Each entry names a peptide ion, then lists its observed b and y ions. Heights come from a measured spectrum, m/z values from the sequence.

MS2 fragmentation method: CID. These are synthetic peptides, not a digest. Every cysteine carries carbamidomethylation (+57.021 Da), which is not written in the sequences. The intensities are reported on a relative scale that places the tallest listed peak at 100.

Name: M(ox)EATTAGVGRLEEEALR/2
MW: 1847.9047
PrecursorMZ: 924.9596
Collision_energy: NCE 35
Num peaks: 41
277.085 1 b2
288.203 1 y2
348.122 3 b3
359.240 33 y3
449.170 2 b4
488.283 54 y4
495.737 2 b10++
508.280 1 y8++
550.218 1 b5
552.279 1 b11++
586.325 5 y10++
614.836 4 y11++
616.801 2 b12++
617.325 51 y5
650.354 17 y12++
678.276 2 b7
681.322 1 b13++
700.878 12 y13++
746.368 12 y6
751.402 3 y14++
781.362 3 b15++
786.921 100 y15++
834.366 2 b9
837.904 1 b16++
859.452 21 y7
990.467 5 b10
1015.553 3 y8
1072.575 4 y9
1103.551 3 b11
1171.643 2 y10
1228.664 4 y11
1232.594 22 b12
1299.702 8 y12
1361.637 23 b13
1400.749 2 y13
1490.679 17 b14
1501.797 1 y14
1561.716 2 b15
1572.834 1 y15
1674.800 12 b16
1701.877 1 y16

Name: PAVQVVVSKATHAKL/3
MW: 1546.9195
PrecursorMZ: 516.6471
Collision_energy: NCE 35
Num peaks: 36
166.121 1 y3++
169.097 11 b2
234.650 1 y4++
260.197 7 y2
268.166 7 b3
285.174 9 y5++
320.692 2 y6++
331.234 7 y3
396.224 7 b4
428.256 10 y8++
468.293 6 y4
477.790 8 y9++
490.300 8 b10++
495.293 18 b5
527.324 7 y10++
540.824 1 b11++
569.341 7 y5
576.859 17 y11++
594.361 16 b6
609.354 8 b12++
640.378 31 y6
640.888 31 y12++
644.872 23 b13++
690.422 100 y13++
693.429 8 b7
708.920 10 b14++
725.941 54 y14++
768.473 3 y7
780.461 4 b8
855.505 8 y8
908.556 1 b9
954.573 5 y9
979.594 1 b10
1053.641 2 y10
1080.641 1 b11
1152.710 1 y11

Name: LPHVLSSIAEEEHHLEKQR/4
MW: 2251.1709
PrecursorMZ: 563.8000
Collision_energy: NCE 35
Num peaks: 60
174.605 1 b3++
175.119 2 y1
187.443 1 y4+++
211.144 3 b2
216.140 1 y3++
224.139 1 b4++
225.138 1 y5+++
280.661 1 y4++
280.681 1 b5++
303.178 2 y2
316.510 1 y7+++
324.197 1 b6++
337.203 8 y5++
348.203 2 b3
359.525 3 y8+++
402.539 3 y9+++
405.733 5 y6++
424.255 2 b8++
431.272 3 y3
445.553 9 y10+++
447.271 5 b4
469.232 42 y11+++
474.262 9 y7++
481.581 4 b13+++
506.927 31 y12+++
524.295 10 b10++
527.267 6 b14+++
535.938 84 y13+++
538.783 16 y8++
560.315 1 y4
560.355 1 b5
602.643 11 y15+++
603.305 32 y9++
635.666 13 y16+++
647.388 4 b6
653.338 4 b12++
667.826 57 y10++
673.399 5 y5
681.352 51 y17+++
703.345 100 y11++
713.703 16 y18+++
721.867 3 b13++
734.420 10 b7
759.887 5 y12++
790.397 2 b14++
803.403 4 y13++
810.458 2 y6
846.919 4 y14++
846.939 4 b15++
847.504 10 b8
903.461 4 y15++
911.460 1 b16++
918.541 3 b9
947.517 1 y7
975.508 1 b17++
1021.524 1 y17++
1047.583 1 b10
1076.560 1 y8
1176.626 1 b11
1442.727 1 b13

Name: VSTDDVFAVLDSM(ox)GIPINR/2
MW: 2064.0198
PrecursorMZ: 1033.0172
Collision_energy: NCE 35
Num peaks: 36
288.155 1 b3
289.162 1 y2
402.246 1 y3
403.182 1 b4
499.299 100 y4
518.209 1 b5
612.383 2 y5
617.278 1 b6
651.348 1 y12++
669.404 7 y6
764.346 2 b7
816.440 4 y7
831.930 1 y15++
835.383 5 b8
889.443 1 y16++
903.472 9 y8
934.452 9 b9
939.967 1 y17++
983.483 1 y18++
1018.499 16 y9
1047.536 2 b10
1131.583 20 y10
1162.563 5 b11
1230.651 8 y11
1249.595 1 b12
1301.688 7 y12
1396.630 3 b13
1448.757 5 y13
1453.651 2 b14
1547.825 1 y14
1566.736 56 b15
1662.852 1 y15
1663.788 1 b16
1776.872 3 b17
1777.879 3 y16
1890.915 1 b18

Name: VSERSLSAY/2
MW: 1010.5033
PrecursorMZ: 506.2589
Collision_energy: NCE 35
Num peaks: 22
182.081 55 y1
187.108 3 b2
253.118 25 y2
280.145 1 b5++
316.150 1 b3
336.687 1 b6++
340.150 17 y3
348.687 1 y6++
380.203 2 b7++
413.209 1 y7++
415.722 23 b8++
453.234 3 y4
456.725 3 y8++
472.251 5 b4
540.266 2 y5
559.283 3 b5
672.367 44 b6
696.367 6 y6
759.400 41 b7
825.410 14 y7
830.437 100 b8
912.442 9 y8

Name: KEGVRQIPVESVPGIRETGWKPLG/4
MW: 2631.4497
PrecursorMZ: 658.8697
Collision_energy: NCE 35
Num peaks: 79
189.123 1 y2
190.783 1 b5+++
258.145 2 b2
271.164 1 b7+++
285.672 1 b5++
286.176 38 y3
303.515 1 b8+++
315.166 1 b3
329.190 1 y6++
348.526 1 y9+++
349.701 1 b6++
379.552 1 b10+++
379.713 1 y7++
386.221 1 y10+++
405.228 1 y11+++
406.243 15 b7++
414.235 7 b4
414.271 7 y4
437.579 12 y12+++
441.586 3 b12+++
444.235 1 y8++
454.769 5 b8++
470.602 2 y13+++
492.944 1 b14+++
499.612 1 y14+++
504.303 17 b9++
522.285 1 y9++
542.626 2 y15+++
568.825 16 b10++
570.336 6 b5
578.827 1 y10++
582.672 3 b16+++
600.350 4 y5
608.000 25 y17+++
612.341 27 b11++
625.686 3 b17+++
645.695 5 y18+++
657.372 1 y6
661.875 6 b12++
678.376 1 b19+++
698.394 2 b6
705.399 7 y13++
710.401 3 b13++
740.403 13 b20+++
740.415 13 y20+++
748.915 28 y14++
758.420 3 y7
773.438 3 y21+++
783.101 5 b21+++
792.445 44 y22+++
795.454 7 b15++
811.478 29 b7
813.436 46 y15++
815.452 4 b22+++
835.459 100 y23+++
853.146 1 b23+++
862.970 17 y16++
873.505 1 b16++
887.462 3 y8
908.531 1 b8
911.497 50 y17++
938.026 1 b17++
968.039 2 y18++
988.550 1 b18++
1007.600 3 b9
1017.061 5 b19++
1043.563 1 y9
1110.100 37 b20++
1110.118 37 y20++
1136.642 1 b10
1156.647 1 y10
1159.653 1 y21++
1213.669 2 y11
1222.674 1 b22++
1223.674 1 b11
1310.722 5 y12
1322.743 4 b12
1409.790 1 y13
1496.822 1 y14

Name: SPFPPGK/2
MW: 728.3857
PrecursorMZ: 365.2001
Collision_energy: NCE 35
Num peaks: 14
147.113 2 y1
185.092 40 b2
199.624 1 y4++
204.134 2 y2
273.158 80 y5++
301.187 14 y3
321.684 73 y6++
332.160 37 b3
398.240 87 y4
429.213 2 b4
526.266 2 b5
545.308 100 y5
583.287 4 b6
642.361 2 y6

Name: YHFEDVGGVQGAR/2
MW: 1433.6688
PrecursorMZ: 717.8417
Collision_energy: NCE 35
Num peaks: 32
246.156 1 y2
294.167 1 y6++
301.130 45 b2
303.178 3 y3
372.212 1 y8++
396.172 1 b6++
431.236 6 y4
448.198 21 b3
453.193 1 b8++
494.246 1 y10++
530.305 3 y5
566.757 1 b10++
567.781 1 y11++
577.241 7 b4
587.326 10 y6
595.267 1 b11++
630.786 1 b12++
636.310 32 y12++
644.347 39 y7
692.267 16 b5
743.416 25 y8
791.336 23 b6
848.357 6 b7
858.443 20 y9
905.379 2 b8
987.485 35 y10
1004.447 7 b9
1132.506 5 b10
1134.554 100 y11
1189.527 1 b11
1260.564 3 b12
1271.613 1 y12

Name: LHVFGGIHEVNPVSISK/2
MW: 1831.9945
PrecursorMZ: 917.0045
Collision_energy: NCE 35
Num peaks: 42
347.229 5 y3
350.219 27 b3
422.250 1 y8++
431.240 1 b8++
434.261 17 y4
497.287 10 b4
533.329 3 y5
545.296 4 b10++
554.309 6 b5
555.301 4 y10++
602.317 10 b11++
611.330 12 b6
630.382 44 y6
640.354 3 y12++
650.844 9 b12++
668.865 3 y13++
700.378 12 b13++
724.414 47 b7
742.399 16 y14++
743.894 19 b14++
744.425 44 y7
791.933 100 y15++
800.436 15 b15++
843.493 48 y8
843.952 48 b16++
860.462 27 y16++
861.473 35 b8
972.536 29 y9
990.516 24 b9
1089.584 34 b10
1109.595 75 y10
1203.627 63 b11
1222.679 9 y11
1279.700 21 y12
1300.680 2 b12
1336.722 40 y13
1399.748 29 b13
1483.790 58 y14
1486.780 10 b14
1582.859 25 y15
1599.864 10 b15
1686.896 2 b16

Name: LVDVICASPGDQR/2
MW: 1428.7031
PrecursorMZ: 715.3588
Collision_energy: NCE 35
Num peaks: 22
303.178 1 y2
365.678 1 y7++
418.204 2 y3
445.693 1 y8++
540.339 23 b5
551.769 1 y10++
609.283 6 y11++
658.817 5 y12++
659.311 96 y6
700.370 13 b6
730.348 40 y7
771.407 42 b7
858.439 53 b8
890.378 100 y8
955.492 2 b9
1003.463 48 y9
1012.513 2 b10
1102.531 7 y10
1127.540 9 b11
1217.558 12 y11
1255.599 3 b12
1316.626 1 y12